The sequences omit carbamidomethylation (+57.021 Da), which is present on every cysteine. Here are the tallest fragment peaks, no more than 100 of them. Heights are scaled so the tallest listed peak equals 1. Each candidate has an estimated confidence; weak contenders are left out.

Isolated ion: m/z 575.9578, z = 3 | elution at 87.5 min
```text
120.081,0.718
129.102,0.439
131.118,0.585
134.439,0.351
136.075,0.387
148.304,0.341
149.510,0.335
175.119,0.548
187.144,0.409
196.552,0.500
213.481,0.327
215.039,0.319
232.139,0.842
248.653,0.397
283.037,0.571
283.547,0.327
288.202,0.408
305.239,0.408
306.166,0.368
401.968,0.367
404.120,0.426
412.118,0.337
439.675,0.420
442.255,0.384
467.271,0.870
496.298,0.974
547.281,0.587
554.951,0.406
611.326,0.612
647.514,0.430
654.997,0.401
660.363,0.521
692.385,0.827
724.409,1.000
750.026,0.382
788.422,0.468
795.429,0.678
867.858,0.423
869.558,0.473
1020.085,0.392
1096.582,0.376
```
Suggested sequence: ICDQISDAVLDAHLR (0.90)
Modifications: only the fixed ones
Monoisotopic mass: 1724.8516 Da
Error: +0.0 ppm
Bond coverage: 6 of 14
Residues the ladder does not order: I1-I5, S6-V9, A12-H13
Peak identities: y1 at 175.119, y4++ at 248.653, y2 at 288.202, y5++ at 306.166, CDQ internal at 404.120, y4 at 496.298, y5 at 611.326, y6 at 724.409, y10 at 1096.582

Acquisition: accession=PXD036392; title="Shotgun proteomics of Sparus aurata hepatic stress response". The sample under study is from Sparus aurata. Label-free shotgun proteomics of gilthead seabream liver to characterise the hepatic stress response. Three separate trials (overcrowding, repeated net handling with air exposure, and hypoxia) each compared a control group with a challenged group in triplicate tanks, with two fish sampled per tank. The sample: material: liver; trial: overcrowding; time: 54 days. Proteins were subjected to digestion with trypsin. The instrument in this experiment was Q Exactive.